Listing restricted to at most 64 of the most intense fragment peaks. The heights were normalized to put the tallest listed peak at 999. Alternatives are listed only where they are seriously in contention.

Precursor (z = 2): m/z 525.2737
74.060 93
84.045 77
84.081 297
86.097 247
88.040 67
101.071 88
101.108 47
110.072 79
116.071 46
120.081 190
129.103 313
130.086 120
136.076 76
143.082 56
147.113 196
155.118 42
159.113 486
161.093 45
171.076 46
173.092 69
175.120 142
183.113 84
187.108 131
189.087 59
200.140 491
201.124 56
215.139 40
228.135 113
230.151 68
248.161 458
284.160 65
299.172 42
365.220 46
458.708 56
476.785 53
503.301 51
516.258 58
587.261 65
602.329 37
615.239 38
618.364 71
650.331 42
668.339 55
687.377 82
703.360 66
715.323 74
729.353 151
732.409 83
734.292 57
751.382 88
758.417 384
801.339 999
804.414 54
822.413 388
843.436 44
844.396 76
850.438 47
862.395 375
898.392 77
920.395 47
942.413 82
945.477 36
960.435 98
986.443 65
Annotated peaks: {"74.060": "Imm-T", "84.045": "Imm-Q-17", "86.097": "Imm-L/I", "101.071": "Imm-Q", "175.120": "y1", "200.140": "a2", "228.135": "b2", "299.172": "b3", "650.331": "y5", "687.377": "y6-64", "751.382": "y6", "758.417": "y7-64", "822.413": "y7"}
Interpretation: NIATM(+15.99)SIQR
Posterior probability: 98%
Chemical formula: C42H76N14O15S
Mass error: -0.6 ppm
Share of listed intensity explained: 27%
Bond coverage: 4 of 8
Source protein: AP-3 complex subunit beta-1 (AP3B1, O00203)
Position in protein: 356-364
Neutral mass: 1048.533 Da
Order not fixed by the main ion series: N1-I2, M5-Q8

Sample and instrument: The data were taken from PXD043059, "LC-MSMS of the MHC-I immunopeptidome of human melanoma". The analysed material came from Homo sapiens. Sample conditions: extract: MHC class I immunoprecipitated peptides. Proteolytic digestion was not part of the sample preparation. For these measurements the instrument was orbitrap.